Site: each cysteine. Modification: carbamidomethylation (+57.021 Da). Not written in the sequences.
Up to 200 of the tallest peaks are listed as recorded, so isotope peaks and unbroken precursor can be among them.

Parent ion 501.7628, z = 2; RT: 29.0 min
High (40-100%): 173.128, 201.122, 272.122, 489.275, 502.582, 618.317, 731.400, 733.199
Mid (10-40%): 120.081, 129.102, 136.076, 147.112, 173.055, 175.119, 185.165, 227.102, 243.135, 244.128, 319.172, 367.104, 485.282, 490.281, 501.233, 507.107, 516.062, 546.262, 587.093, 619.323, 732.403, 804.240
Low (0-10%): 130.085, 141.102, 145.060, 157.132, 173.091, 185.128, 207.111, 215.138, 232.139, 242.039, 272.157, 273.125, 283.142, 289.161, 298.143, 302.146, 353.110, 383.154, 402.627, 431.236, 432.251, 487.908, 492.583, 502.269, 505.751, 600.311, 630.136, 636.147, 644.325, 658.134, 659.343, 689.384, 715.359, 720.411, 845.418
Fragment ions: 618.317 y_6 | 731.400 y_7 | 173.128 int IS-CO | 489.275 y_5 | 272.122 b_3 | 201.122 int IS | 732.403 y_7 isotope | 244.128 a_3 | 619.323 y_6 isotope | 173.055 b_2 | 490.281 y_5 isotope | 175.119 y_1 | 243.135 int IE | 319.172 y_3 | 215.138 int IE-CO | 432.251 y_4 | 232.139 y_2 | 273.125 b_3 isotope | 600.311 y_6-H2O | 302.146 y_3-NH3 | 145.060 a_2
Proposed peptide: DGVIEGISGR
Match probability: 0.99
Precursor error: -3.1 ppm
Bonds covered: 8 of 9
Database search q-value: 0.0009
Organism: Caenorhabditis elegans
Residues whose order the peaks leave open: D1-G2

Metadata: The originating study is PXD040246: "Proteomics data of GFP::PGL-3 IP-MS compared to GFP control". Organism of origin: Caenorhabditis elegans. The sample: material: embryos; treatment: heat stress (26 °C); extract: GFP-Trap immunoprecipitation. Proteins were digested with trypsin. MS2 spectra: HCD, acquired on Orbitrap Exploris 480.